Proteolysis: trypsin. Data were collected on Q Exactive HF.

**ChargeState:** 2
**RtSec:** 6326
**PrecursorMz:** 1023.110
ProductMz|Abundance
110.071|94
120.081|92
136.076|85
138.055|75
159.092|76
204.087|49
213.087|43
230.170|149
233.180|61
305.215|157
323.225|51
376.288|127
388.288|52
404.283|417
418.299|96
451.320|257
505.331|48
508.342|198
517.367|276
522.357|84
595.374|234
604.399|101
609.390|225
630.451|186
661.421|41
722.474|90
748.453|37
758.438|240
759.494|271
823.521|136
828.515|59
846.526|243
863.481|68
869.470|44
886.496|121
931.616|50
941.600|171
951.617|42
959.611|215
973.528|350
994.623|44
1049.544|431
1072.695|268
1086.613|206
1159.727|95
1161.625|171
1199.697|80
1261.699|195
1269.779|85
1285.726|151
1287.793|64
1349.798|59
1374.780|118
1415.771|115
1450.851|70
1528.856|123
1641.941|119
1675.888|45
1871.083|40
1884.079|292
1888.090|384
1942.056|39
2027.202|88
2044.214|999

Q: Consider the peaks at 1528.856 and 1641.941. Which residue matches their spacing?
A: Gap 113.085: leucine or isoleucine (L/I), residue mass 113.084.

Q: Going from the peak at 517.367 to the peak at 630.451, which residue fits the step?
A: The difference is 113.084, which corresponds to leucine or isoleucine (L/I), residue mass 113.084.

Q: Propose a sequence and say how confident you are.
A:
#1 (+304.21)-VILESLLSQYSGK(+304.21): 99%

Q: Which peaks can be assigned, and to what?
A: 136.076 Y immonium, 305.215 intact tag, 376.288 a1, 404.283 b1, 451.320 y1, 508.342 y2, 517.367 b2, 595.374 y3, 630.451 b3, 758.438 y4, 759.494 b4, 828.515 b5-H2O, 846.526 b5, 869.470 y5-NH3, 886.496 y5, 931.616 a6, 941.600 b6-H2O, 959.611 b6, 973.528 y6, 1072.695 b7, 1086.613 y7, 1159.727 b8, 1199.697 y8, 1269.779 b9-H2O, 1287.793 b9, 1415.771 y10, 1450.851 b10, 1528.856 y11, 1641.941 y12